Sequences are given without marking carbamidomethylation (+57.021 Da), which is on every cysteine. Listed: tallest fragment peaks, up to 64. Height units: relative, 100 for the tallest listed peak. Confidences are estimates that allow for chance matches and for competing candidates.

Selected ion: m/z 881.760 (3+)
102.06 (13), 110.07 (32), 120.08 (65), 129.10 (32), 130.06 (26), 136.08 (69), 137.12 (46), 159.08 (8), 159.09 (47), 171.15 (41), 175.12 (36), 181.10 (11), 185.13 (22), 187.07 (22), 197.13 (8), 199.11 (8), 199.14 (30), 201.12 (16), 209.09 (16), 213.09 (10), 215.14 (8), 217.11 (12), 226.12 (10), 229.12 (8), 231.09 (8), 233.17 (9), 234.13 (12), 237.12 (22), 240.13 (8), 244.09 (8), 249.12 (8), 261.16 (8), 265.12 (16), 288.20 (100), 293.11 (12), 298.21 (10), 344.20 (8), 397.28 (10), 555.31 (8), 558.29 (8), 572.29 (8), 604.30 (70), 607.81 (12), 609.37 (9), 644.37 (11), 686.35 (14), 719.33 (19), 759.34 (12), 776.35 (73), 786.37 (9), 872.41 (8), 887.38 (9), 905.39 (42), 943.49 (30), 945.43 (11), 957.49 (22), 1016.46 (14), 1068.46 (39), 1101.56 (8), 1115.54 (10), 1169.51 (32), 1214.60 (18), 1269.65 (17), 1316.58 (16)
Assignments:
y1 +R	175.12
y2 +I	288.20
y5 +SND	604.30
y6 +N(+0.98)	719.33
y7 +G	776.35
y8 +E	905.39
y9 +Y	1068.46
y10 +T	1169.51
y11 +F	1316.58
b2 +VV	199.14
b6	644.37
b9 +PTD	957.49
b10++ +W	572.29
b11 +A	1214.60
b11++	607.81
y8-H2O	887.38
a2	171.15
int(EG-CO)	159.08
int(PT-H2O)	181.10
int(AL)	185.13
int(EG)	187.07
int(PT)	199.11
int(VT)	201.12
int(DI)	229.12
int(LF-CO)	233.17
int(TY-CO)	237.12
int(FT)	249.12
int(LF)	261.16
int(TY)	265.12
int(YE)	293.11
E immonium	102.06
F immonium	120.08
Y immonium	136.08
W immonium	159.09
Best match: VVTEKSPTDWALFTYEGN(+0.98)SNDIR (prob. 0.95)
Theoretical neutral mass: 2642.2500 Da
Explained intensity: 69%
Protein: Drebrin-like protein (DBNL, Q9UJU6)
Neutral mass: 2642.258 Da
Stretches of unproven order: T3-S6, P7-D9, S19-D21

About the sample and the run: Source species: Homo sapiens. Recorded for this sample: material: breast tumour tissue (FFPE) spiked with super-SILAC mix. The protease here was trypsin. The fragments were produced by HCD.